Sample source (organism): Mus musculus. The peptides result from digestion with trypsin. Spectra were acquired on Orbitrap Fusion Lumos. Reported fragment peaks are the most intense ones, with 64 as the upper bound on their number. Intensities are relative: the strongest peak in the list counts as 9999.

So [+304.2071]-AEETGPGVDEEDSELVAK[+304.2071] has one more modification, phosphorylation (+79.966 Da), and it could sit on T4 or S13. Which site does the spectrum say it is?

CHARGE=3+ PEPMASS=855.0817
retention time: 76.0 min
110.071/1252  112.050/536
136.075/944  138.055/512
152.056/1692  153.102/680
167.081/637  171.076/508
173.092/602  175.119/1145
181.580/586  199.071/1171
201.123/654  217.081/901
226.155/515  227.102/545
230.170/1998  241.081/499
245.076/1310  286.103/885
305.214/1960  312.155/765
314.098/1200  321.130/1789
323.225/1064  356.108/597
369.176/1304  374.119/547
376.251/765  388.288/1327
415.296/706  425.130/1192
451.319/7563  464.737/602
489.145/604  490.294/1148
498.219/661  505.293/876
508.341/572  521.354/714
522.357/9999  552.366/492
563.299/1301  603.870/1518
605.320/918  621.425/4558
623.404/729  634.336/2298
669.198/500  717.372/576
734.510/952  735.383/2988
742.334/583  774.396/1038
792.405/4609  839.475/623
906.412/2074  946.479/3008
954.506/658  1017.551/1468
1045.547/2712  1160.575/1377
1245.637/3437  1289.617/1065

Supporting ion data: b4 at 735.383, b5 at 792.405 and b7 at 946.479. Fit: S13, not T4. The site is S13: [+304.2071]-AEETGPGVDEEDS[+79.9663]ELVAK[+304.2071].

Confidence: 99%
Peak annotations: [(217.081, "DE-CO internal"), (245.076, "DE internal"), (305.214, "whole tag"), (356.108, "DEE-H2O internal"), (369.176, "PGVD internal"), (374.119, "DEE internal"), (376.251, "b1"), (451.319, "y1"), (489.145, "DEED internal"), (498.219, "PGVDE internal"), (505.293, "b2"), (522.357, "y2"), (621.425, "y3"), (634.336, "b3"), (717.372, "b4-H2O"), (734.510, "y4"), (735.383, "b4"), (774.396, "b5-H2O"), (792.405, "b5"), (906.412, "y14-NH3²⁺"), (946.479, "b7"), (1017.551, "a8"), (1045.547, "b8"), (1160.575, "b9"), (1289.617, "b10")]